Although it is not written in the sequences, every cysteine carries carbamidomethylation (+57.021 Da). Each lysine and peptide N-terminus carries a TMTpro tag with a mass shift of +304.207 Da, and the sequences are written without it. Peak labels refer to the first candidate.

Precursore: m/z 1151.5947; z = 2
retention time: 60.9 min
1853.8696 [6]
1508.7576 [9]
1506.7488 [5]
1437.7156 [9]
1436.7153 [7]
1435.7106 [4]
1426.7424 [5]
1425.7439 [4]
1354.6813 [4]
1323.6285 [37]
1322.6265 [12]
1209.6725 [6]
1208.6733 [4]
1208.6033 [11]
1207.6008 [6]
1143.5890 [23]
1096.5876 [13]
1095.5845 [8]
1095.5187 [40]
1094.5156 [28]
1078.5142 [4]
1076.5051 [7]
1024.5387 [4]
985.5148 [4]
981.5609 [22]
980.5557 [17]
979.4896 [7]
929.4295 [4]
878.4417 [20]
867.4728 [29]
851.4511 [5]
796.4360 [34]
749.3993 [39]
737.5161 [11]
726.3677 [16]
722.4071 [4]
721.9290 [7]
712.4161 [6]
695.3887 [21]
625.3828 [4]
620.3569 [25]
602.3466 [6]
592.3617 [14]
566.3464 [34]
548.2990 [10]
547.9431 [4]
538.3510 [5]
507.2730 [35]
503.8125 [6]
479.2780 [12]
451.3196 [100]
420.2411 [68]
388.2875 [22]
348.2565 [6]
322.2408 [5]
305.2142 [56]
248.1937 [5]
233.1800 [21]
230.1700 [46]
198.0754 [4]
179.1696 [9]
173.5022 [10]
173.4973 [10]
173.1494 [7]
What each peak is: 451.3196 y1, 566.3464 y2, 695.3887 y3, 796.4360 y4, 867.4728 y5, 980.5557 y6, 1095.5845 y7, 548.2990 y7²⁺, 1208.6733 y8, 420.2411 b1, 507.2730 b2, 620.3569 b3, 749.3993 b4, 878.4417 b5, 979.4896 b6, 1094.5156 b7, 1207.6008 b8, 1322.6265 b9, 1435.7106 b10, 1506.7488 b11, 602.3466 b3-H2O, 1076.5051 b7-H2O, 479.2780 a2, 592.3617 a3, 305.2142 intact tag, 1209.6725 y8 iso1, 1436.7153 b10 iso1, 1437.7156 b10 iso2
Match: DSLEETDIDIATEDK
Probability: 0.99
Elemental formula: C85[13C]14H162N18[15N]4O39
Calculated monoisotopic mass: 2301.1721 Da
Error: +1.2 ppm
Backbone bonds with an ion: 14 of 14
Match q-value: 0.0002
From protein: 3',5'-cyclic-AMP phosphodiesterase 4B (Pde4b, P14646)
Taxon: Rattus norvegicus
Neutral mass: 2301.175 Da

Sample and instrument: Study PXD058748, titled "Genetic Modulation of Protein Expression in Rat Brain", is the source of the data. The sample comes from Rattus norvegicus. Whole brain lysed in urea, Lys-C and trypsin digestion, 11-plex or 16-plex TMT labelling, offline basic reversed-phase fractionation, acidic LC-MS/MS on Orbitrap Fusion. Sample conditions: material: whole brain. Cleaved with trypsin. Instrument: Orbitrap Fusion; fragmentation: HCD.